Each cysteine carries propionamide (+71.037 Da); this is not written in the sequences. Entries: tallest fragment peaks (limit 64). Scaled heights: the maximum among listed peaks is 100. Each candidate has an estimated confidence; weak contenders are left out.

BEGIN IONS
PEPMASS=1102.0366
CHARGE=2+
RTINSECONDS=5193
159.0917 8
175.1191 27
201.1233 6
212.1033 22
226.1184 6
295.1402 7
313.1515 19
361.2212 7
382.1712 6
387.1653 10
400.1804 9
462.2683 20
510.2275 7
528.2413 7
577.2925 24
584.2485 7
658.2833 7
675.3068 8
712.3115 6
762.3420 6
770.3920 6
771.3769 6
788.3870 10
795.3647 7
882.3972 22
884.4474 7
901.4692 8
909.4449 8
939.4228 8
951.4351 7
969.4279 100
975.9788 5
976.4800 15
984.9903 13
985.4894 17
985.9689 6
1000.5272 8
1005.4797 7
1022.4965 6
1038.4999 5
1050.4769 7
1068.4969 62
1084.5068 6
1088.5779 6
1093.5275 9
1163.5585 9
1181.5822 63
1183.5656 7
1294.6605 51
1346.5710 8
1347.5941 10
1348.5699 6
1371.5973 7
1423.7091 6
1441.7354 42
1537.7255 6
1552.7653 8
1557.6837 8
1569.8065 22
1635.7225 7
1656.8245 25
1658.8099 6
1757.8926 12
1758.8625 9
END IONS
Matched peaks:
y8	969.43
y10	1181.58
y9	1068.50
y11	1294.66
y12	1441.74
y1	175.12
y14	1656.82
y5	577.29
y7	882.40
y13	1569.81
int(PN)	212.10
y4	462.27
int(PNT)	313.15
y17++ M+1	985.49
y17-NH3++	976.48
y17++	984.99
parent-NH3++	1093.53
int(SPNT)	400.18
W immonium	159.09
int(PNTSQF)	675.31
y13-NH3	1552.77
int(PNT-H2O)	295.14
y3	361.22
y9-H2O	1050.48
int(PNTSQ)	528.24
b9-NH3	1005.48
y6	795.36
b7	762.34
b9	1022.50
y17-H2O++	975.98
Possible identities:
* FSPNTSQFLLVSSW[+31.9898]DTSVR - 0.90
Modified residues: dioxidation on W14; Theoretical neutral mass: 2202.0593 Da; Share of listed intensity explained: 73%; Bonds covered: 14 of 18; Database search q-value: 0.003; Precursor neutral mass: 2202.059 Da

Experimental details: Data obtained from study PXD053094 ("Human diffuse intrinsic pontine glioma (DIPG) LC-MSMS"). In terms of species, the sample is from Homo sapiens. Recorded for this sample: material: anti-Flag immunoprecipitate from whole-cell lysate; extract: Flag affinity pull-down, SDS-PAGE gel bands. Proteolysis: trypsin. Setup: Q Exactive HF, HCD.